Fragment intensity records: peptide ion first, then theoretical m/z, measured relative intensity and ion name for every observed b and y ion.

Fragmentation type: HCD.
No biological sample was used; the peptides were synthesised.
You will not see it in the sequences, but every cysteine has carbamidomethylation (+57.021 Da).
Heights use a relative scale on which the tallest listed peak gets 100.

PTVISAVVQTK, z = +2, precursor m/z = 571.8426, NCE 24
147.113 / 37 [y1]
199.108 / 71 [b2]
248.160 / 15 [y2]
298.176 / 63 [b3]
376.219 / 11 [y3]
411.260 / 46 [b4]
475.287 / 20 [y4]
498.292 / 18 [b5]
569.329 / 9 [b6]
574.356 / 20 [y5]
645.393 / 33 [y6]
732.425 / 100 [y7]
845.509 / 65 [y8]
944.578 / 58 [y9]
1045.625 / 20 [y10]

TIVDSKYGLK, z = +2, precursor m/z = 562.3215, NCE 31
147.113 / 17 [y1]
215.139 / 65 [b2]
314.207 / 5 [b3]
317.218 / 4 [y3]
348.208 / 2 [y6++]
405.721 / 4 [y7++]
429.234 / 2 [b4]
455.256 / 41 [y8++]
480.282 / 9 [y4]
511.798 / 8 [y9++]
608.377 / 2 [y5]
695.409 / 18 [y6]
810.436 / 38 [y7]
909.504 / 100 [y8]

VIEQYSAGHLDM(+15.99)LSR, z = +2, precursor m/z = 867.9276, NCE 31
175.119 / 31 [y1]
213.160 / 96 [b2]
262.151 / 25 [y2]
342.202 / 36 [b3]
375.235 / 14 [y3]
470.261 / 39 [b4]
522.270 / 29 [y4]
633.301 / 49 [y11++]
637.297 / 38 [y5]
697.330 / 15 [y12++]
750.381 / 39 [y6]
761.851 / 54 [y13++]
818.393 / 26 [y14++]
887.440 / 25 [y7]
944.462 / 73 [y8]
985.474 / 17 [b9]
1015.499 / 50 [y9]
1102.531 / 100 [y10]
1265.594 / 56 [y11]
1393.653 / 13 [y12]
1522.695 / 15 [y13]

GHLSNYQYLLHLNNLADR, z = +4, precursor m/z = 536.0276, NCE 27
175.119 / 9 [y1]
195.088 / 5 [b2]
308.172 / 8 [b3]
336.659 / 13 [b6++]
361.183 / 23 [y3]
476.752 / 25 [y8++]
509.247 / 26 [b5]
533.294 / 28 [y9++]
544.955 / 5 [y13+++]
589.836 / 25 [y10++]
671.367 / 100 [y11++]
672.310 / 15 [b6]
702.353 / 11 [y6]
735.397 / 9 [y12++]
777.397 / 8 [b13++]
800.369 / 12 [b7]
815.437 / 9 [y7]
834.418 / 11 [b14++]
952.496 / 7 [y8]
1065.580 / 6 [y9]

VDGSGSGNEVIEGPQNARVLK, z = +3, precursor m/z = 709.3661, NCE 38
147.113 / 27 [y1]
215.103 / 44 [b2]
260.197 / 12 [y2]
272.124 / 19 [b3]
463.283 / 5 [y8++]
491.793 / 10 [y9++]
515.366 / 7 [y4]
556.315 / 10 [y10++]
586.404 / 9 [y5]
612.857 / 10 [y11++]
700.446 / 12 [y6]
803.317 / 7 [b9]
812.444 / 10 [y15++]
828.505 / 5 [y7]
884.471 / 6 [y17++]
925.558 / 31 [y8]
982.579 / 100 [y9]
1111.622 / 65 [y10]
1224.706 / 58 [y11]
1323.774 / 18 [y12]
1452.817 / 8 [y13]

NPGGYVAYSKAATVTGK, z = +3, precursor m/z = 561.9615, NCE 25
147.113 / 28 [y1]
204.134 / 8 [y2]
212.103 / 23 [b2]
305.182 / 8 [y3]
388.237 / 6 [y8++]
431.753 / 12 [y9++]
505.298 / 8 [y5]
513.285 / 21 [y10++]
548.803 / 52 [y11++]
576.335 / 12 [y6]
598.338 / 100 [y12++]
647.372 / 22 [y7]
679.869 / 18 [y13++]
708.380 / 41 [y14++]
736.891 / 91 [y15++]
775.467 / 6 [y8]
785.417 / 20 [y16++]
862.499 / 6 [y9]
1096.600 / 4 [y11]